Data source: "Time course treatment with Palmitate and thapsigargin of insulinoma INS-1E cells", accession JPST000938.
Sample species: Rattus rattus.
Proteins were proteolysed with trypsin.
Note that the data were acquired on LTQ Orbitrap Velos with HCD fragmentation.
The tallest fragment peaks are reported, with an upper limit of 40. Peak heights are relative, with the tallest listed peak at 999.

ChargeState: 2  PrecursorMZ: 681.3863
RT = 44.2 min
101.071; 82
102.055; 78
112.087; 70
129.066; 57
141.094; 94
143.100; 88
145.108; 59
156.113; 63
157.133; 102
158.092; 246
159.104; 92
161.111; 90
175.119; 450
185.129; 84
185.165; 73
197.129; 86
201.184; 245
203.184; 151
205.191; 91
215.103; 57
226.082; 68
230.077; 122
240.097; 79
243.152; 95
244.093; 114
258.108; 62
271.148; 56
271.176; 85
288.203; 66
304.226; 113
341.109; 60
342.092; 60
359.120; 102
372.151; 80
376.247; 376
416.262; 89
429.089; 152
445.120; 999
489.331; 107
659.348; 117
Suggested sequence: (+304.21)-ALVDNEQLR [near certain, 99%]
PTMs: an iTRAQ 8-plex tag on the N-terminus
Chemical formula: C51[13C]7H100N17[15N]O19
Calculated monoisotopic mass: 1360.7617 Da
Bonds covered: 6 of 8
Observed mass: 1360.758 Da
Order taken from the database: V3-D4, N5-E6
Fragment assignments:
101.071; 82 Imm-Q
102.055; 78 Imm-E
112.087; 70 Imm-R-NH3
129.066; 57 none
141.094; 94 none
143.100; 88 none
145.108; 59 none
156.113; 63 none
157.133; 102 none
158.092; 246 y1-NH3
159.104; 92 none
161.111; 90 none
175.119; 450 y1
185.129; 84 none
185.165; 73 none
197.129; 86 none
201.184; 245 none
203.184; 151 none
205.191; 91 none
215.103; 57 none
226.082; 68 none
230.077; 122 none
240.097; 79 none
243.152; 95 none
244.093; 114 none
258.108; 62 none
271.148; 56 none
271.176; 85 y2-NH3
288.203; 66 y2
304.226; 113 none
341.109; 60 internal DNE-H2O
342.092; 60 none
359.120; 102 internal DNE
372.151; 80 internal NEQ
376.247; 376 b1
416.262; 89 y3
429.089; 152 none
445.120; 999 none
489.331; 107 b2
659.348; 117 y5